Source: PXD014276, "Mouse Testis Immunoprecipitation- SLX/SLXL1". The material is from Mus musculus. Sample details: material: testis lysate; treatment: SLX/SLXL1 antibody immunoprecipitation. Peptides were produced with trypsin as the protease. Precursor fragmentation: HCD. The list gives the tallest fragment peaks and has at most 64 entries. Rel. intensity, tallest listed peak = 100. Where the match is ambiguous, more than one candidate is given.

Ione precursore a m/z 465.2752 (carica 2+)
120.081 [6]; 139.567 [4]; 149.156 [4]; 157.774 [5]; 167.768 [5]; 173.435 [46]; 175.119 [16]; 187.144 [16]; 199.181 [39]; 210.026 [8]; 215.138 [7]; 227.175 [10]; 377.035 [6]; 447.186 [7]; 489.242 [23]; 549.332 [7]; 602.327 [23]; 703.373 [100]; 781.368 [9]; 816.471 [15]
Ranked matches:
* IITIGQER 99%
PTMs: none; Elemental formula: C40H72N12O13; Monoisotopic mass: 928.5342 Da; Precursor error: +1.8 ppm; Matched intensity: 65%; Source protein: Actin-like protein 7B (Actl7b, Q9QY83); Protein positions: 291-298; Order not fixed by the main ion series: G5-E7
Annotation:
703.373: y6
199.181: a2
489.242: y4
602.327: y5
175.119: y1
187.144: int. IT-CO
227.175: b2
215.138: int. IT